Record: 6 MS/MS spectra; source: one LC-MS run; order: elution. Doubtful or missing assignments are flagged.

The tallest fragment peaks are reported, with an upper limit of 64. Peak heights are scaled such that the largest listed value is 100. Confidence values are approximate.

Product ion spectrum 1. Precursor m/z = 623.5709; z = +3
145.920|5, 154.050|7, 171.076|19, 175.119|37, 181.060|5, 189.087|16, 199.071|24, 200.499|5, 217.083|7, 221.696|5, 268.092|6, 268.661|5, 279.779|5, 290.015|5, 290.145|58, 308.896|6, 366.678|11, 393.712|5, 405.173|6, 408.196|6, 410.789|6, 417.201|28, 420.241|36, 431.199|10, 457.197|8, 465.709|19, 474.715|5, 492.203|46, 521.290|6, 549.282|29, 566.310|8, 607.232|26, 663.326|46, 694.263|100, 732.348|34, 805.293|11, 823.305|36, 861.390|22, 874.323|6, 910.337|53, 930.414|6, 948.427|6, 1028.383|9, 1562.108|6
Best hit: [+304.2071]-DENS[+79.9663]ESESDSDDR, 0.99
Elemental formula: C61[13C]7H107N18[15N]2O39P
Mass error: -0.5 ppm
Intensity explained: 75%
Protein: DENN domain-containing protein 2B (DENND2B, P78524)
Neutral mass: 1867.691 Da
Stretches of unproven order: S4-E5
Ion assignments:
y6 694.26
y2 290.15
y8 910.34
b3 663.33
y4 492.20
y1 175.12
b1 420.24
y7 823.31
b4-H3PO4 732.35
b2 549.28
y5 607.23
int ES-H2O 199.07
b5-H3PO4 861.39
int ES-CO 189.09
y7-H2O 805.29
b6-H2O 1028.38
int ES 217.08
b6-H3PO4 948.43
a2 521.29
y3 405.17

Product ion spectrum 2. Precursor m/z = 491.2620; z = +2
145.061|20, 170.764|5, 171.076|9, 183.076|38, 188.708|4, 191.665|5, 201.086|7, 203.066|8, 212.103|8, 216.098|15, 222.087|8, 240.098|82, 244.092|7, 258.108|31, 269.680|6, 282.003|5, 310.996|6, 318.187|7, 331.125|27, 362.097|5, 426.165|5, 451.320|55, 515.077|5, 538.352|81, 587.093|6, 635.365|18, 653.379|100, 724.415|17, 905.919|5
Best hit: [+42.0106]-ASGADSK[+304.2071], 0.90
Elemental formula: C34[13C]7H69N9[15N]2O16
Mass error: -0.5 ppm
Intensity explained: 86%
Neutral mass: 980.509 Da
Stretches of unproven order: A1-S2
Ion assignments:
y3 653.38
b3-H2O 240.10
y2 538.35
y1 451.32
b2-H2O 183.08
b3 258.11
int SGAD 331.13
int SG 145.06
y3-H2O 635.37
y4 724.42
int SGA 216.10
int DS 203.07
b2 201.09
int GAD 244.09
b5-H2O 426.17

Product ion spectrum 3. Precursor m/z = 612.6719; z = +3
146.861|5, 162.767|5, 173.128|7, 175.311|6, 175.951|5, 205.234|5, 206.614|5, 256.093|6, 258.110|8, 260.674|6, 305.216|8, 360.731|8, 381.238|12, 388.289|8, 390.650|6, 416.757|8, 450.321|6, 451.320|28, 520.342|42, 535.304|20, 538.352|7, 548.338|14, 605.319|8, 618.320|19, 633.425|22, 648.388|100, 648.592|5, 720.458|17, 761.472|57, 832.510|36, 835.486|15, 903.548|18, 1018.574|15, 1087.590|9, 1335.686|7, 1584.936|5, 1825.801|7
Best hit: [+304.2071]-TELLAADSLS[+79.9663]K[+304.2071], 0.99
Elemental formula: C65[13C]14H137N14[15N]4O28P
Mass error: +0.0 ppm
Intensity explained: 76%
Protein: Diacylglycerol lipase-alpha (DAGLA, Q9Y4D2)
Neutral mass: 1834.994 Da
Stretches of unproven order: T1-E2, S8-L9
Ion assignments:
b3 648.39
b4 761.47
y2-H3PO4 520.34
b5 832.51
y1 451.32
y3-H3PO4 633.43
b2 535.30
y2 618.32
b6 903.55
y4-H3PO4 720.46
y5-H3PO4 835.49
b7 1018.57
b8-H2O 1087.59
int AAD 258.11
y4-H3PO4(2+) 360.73
whole tag 305.22
y2-H3PO4(2+) 260.67

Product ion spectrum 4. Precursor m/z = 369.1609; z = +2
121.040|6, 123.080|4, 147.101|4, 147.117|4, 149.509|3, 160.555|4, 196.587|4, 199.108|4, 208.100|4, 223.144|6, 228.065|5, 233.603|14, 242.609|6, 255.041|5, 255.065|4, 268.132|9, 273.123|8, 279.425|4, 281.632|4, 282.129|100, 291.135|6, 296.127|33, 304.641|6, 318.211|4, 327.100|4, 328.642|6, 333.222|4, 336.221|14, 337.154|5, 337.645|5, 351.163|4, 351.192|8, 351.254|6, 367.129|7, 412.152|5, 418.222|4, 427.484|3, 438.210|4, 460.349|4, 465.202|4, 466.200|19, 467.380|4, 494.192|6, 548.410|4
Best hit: no peptide assigned
Neutral mass: 736.307 Da

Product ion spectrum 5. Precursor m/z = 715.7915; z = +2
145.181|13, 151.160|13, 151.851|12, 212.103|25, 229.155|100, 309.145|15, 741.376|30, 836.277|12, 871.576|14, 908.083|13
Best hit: no confident match
Neutral mass: 1429.568 Da

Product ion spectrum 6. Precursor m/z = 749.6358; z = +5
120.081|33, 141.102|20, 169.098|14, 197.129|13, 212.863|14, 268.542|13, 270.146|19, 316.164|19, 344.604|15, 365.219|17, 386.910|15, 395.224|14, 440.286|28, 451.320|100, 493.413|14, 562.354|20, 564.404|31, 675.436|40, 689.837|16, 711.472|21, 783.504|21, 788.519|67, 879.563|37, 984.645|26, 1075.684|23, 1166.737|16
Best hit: [+304.2071]-LGSLLPVLS[+79.9663]PTSLPSPLPATLETPVPAFLK[+304.2071], 0.60; alternatively [+304.2071]-LGSLLPVLSPTSLPS[+79.9663]PLPATLETPVPAFLK[+304.2071], 0.15; alternatively [+304.2071]-LGSLLPVLSPTSLPSPLPATLET[+79.9663]PVPAFLK[+304.2071], 0.10
The site of the modification is ambiguous.
Neutral mass: 3743.143 Da
Ion assignments (first sequence):
y1 451.32
b5 788.52
b4 675.44
y5 879.56
F immonium 120.08
y2 564.40
y5(2+) 440.29
b7 984.65
y7 1075.68
y3 711.47
b3 562.35
int PA-CO 141.10
int PAF 316.16
int PAT 270.15
int PVPA 365.22
b9-H3PO4 1166.74
int PA 169.10
int PV 197.13

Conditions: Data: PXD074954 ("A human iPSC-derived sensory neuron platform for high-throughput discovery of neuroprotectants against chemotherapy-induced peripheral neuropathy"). Species: Homo sapiens. Conditions of this sample: run type: fraction series; extract: Fe-NTA phosphopeptide enrichment; fraction: 1. Protein digestion was performed with trypsin. The spectra come from Orbitrap Ascend, and fragmentation was by HCD.